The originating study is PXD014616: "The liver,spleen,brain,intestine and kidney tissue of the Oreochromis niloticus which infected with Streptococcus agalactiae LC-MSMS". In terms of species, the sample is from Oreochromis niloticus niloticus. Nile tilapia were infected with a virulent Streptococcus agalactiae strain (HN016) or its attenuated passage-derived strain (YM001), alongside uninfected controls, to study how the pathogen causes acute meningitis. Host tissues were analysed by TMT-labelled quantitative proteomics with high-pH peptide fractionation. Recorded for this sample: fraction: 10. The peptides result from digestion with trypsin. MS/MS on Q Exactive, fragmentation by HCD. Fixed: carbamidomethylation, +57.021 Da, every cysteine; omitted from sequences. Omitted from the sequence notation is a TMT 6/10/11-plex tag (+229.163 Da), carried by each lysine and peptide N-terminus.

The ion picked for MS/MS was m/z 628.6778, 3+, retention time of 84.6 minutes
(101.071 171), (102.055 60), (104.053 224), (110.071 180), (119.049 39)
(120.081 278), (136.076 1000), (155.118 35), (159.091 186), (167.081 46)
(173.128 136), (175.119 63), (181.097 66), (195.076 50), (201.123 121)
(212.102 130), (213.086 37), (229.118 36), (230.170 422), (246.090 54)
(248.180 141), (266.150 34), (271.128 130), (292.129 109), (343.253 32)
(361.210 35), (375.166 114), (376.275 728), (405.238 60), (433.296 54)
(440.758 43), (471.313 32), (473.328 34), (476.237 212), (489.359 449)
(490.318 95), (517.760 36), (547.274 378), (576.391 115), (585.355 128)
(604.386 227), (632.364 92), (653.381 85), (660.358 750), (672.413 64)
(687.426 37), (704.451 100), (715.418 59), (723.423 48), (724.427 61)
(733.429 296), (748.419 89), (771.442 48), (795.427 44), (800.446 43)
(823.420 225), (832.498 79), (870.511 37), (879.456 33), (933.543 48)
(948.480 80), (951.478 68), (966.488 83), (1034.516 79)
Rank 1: MDAIYQTVEDIK
Estimated confidence: high
PTMs: only the fixed ones; Calculated monoisotopic mass: 1883.0116 Da; Error: -0.0 ppm; Intensity explained: 67%; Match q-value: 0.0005; Species: Oreochromis niloticus; Precursor neutral mass: 1883.012 Da; Order not fixed by the main ion series: none
Identified fragments:
immonium Q 101.071
immonium E 102.055
immonium M 104.053
immonium Y 136.076
int. TV-CO 173.128
int. TV 201.123
int. VE 229.118
tag ion 230.170
int. YQ 292.129
b1 361.210
y1 376.275
b2 476.237
y2 489.359
b3 547.274
y3 604.386
a4 632.364
b4 660.358
y4-H2O 715.418
y4 733.429
a5 795.427
b5 823.420
y5 832.498
y6 933.543
b6 951.478
b7-H2O 1034.516